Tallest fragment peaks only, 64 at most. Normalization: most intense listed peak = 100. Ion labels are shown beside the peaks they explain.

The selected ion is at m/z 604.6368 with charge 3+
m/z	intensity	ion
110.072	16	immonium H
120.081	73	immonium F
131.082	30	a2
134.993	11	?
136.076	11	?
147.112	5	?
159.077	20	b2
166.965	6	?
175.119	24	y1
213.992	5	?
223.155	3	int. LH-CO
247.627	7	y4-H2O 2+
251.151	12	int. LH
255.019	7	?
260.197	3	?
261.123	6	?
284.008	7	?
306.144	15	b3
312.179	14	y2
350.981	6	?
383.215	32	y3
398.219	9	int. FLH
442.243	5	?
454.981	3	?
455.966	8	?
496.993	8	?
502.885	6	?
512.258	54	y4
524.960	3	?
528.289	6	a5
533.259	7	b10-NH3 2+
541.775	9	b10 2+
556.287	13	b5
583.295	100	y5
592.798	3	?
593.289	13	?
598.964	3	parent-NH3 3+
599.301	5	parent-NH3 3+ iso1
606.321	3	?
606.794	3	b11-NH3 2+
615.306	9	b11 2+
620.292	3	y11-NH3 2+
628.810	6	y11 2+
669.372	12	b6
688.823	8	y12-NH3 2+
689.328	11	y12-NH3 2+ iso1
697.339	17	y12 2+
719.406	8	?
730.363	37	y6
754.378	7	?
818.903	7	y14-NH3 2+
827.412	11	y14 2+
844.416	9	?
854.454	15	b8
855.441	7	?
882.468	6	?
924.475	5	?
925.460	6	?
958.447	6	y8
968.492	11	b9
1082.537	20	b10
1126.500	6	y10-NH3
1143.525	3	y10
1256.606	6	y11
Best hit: SAFLHLGQNNFAEAHR (confidence 0.99)
Modifications: none
Elemental formula: C80H118N26O23
Mass error: +1.2 ppm
Intensity explained: 79%
Taxon: Homo sapiens
Order not shown by the fragments: S1-A2, G7-Q8

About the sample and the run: Derived from Homo sapiens. Fragmentation mode: HCD.